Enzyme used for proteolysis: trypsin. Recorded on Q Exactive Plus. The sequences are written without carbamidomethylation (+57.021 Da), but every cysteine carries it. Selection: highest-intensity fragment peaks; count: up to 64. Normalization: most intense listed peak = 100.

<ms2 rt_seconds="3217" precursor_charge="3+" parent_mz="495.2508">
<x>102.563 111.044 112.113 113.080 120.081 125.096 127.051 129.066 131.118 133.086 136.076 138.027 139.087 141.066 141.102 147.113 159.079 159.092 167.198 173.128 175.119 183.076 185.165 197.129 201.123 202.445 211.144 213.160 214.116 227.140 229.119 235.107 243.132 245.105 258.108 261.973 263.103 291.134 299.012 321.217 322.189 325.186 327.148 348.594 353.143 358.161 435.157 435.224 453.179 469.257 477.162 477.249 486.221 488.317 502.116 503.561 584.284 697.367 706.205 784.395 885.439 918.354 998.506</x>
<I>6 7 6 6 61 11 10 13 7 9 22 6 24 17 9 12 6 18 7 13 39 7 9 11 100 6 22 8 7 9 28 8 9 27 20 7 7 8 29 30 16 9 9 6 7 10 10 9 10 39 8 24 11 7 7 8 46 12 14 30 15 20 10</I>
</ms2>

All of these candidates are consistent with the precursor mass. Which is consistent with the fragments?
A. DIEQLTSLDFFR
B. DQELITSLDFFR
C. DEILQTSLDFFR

Final answer: A, DIEQLTSLDFFR. Matched b and y ions by option: 10 for A, 8 for B and 8 for C.

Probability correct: 0.99
Identified fragments: 175.119 = y1 | 322.189 = y2 | 469.257 = y3 | 584.284 = y4 | 697.367 = y5 | 784.395 = y6 | 885.439 = y7 | 229.119 = b2 | 358.161 = b3 | 486.221 = b4 | 201.123 = a2 | 235.107 = int DF-CO | 243.132 = int IE | 258.108 = int EQ | 263.103 = int DF | 120.081 = imm(F)